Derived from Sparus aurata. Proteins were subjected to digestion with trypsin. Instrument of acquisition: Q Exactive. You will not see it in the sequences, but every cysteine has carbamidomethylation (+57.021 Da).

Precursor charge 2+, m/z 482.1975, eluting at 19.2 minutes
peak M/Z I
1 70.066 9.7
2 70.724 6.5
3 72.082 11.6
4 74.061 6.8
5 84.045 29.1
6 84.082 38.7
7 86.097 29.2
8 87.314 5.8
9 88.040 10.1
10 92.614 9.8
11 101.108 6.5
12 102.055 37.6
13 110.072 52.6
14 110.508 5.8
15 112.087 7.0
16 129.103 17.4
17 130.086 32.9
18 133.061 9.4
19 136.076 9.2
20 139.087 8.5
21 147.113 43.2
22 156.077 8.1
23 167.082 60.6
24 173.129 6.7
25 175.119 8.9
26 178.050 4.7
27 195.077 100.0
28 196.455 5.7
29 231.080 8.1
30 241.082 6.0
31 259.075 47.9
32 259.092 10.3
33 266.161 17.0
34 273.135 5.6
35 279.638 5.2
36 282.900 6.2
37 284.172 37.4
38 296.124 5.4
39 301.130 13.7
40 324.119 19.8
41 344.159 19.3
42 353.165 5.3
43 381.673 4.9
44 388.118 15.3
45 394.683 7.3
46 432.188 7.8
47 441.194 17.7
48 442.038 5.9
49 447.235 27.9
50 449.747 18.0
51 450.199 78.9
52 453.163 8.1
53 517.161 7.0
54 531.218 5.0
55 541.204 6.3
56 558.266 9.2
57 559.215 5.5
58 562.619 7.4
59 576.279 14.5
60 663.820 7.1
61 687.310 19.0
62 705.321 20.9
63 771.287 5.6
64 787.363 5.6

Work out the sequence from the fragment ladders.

Since the precursor at m/z 482.1975 has charge 2+, its neutral mass is 962.380 Da.

The y series is read from the C-terminus and starts from water plus a proton (19.018):
y1 147.113: +128.095 = K
y2 284.172: +137.059 = H
y3 447.235: +163.063 = Y
y4 576.279: +129.044 = E
y5 705.321: +129.042 = E
Subtract the last y ion from the whole peptide (MH+): 258.07 = a mass that would fit E + E

b series, N-terminal residue first, counted from a proton (1.007):
b2 259.075: +258.068 = a mass that would fit E + E
b3 388.118: +129.043 = E
b4 517.161: +129.043 = E
(MH+ - H2O) less the final b ion: 428.22 = a gap that this step does not resolve

The steps fix {258.068}EEYHK, where a mass stands for residues that they leave open.

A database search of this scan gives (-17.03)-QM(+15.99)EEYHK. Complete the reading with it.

- (-17.03)-QM(+15.99): calculated 258.067, observed 258.068
Its calculated mass is 962.380 Da, and the precursor gives 962.380.

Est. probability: 99%
Peak assignments:
84.045,a1
84.082,immonium K-NH3
101.108,immonium K
102.055,immonium E
110.072,immonium H
129.103,y1-H2O
130.086,y1-NH3
136.076,immonium Y
147.113,y1
195.077,b2-CH4SO
231.080,a2
259.075,b2
266.161,y2-H2O
279.638,y4-H2O(2+)
284.172,y2
324.119,b3-CH4SO
344.159,y5-H2O(2+)
353.165,y5(2+)
388.118,b3
447.235,y3
450.199,parent-CH4SO(2+)
453.163,b4-CH4SO
517.161,b4
558.266,y4-H2O
559.215,internal-EEYH
576.279,y4
687.310,y5-H2O
705.321,y5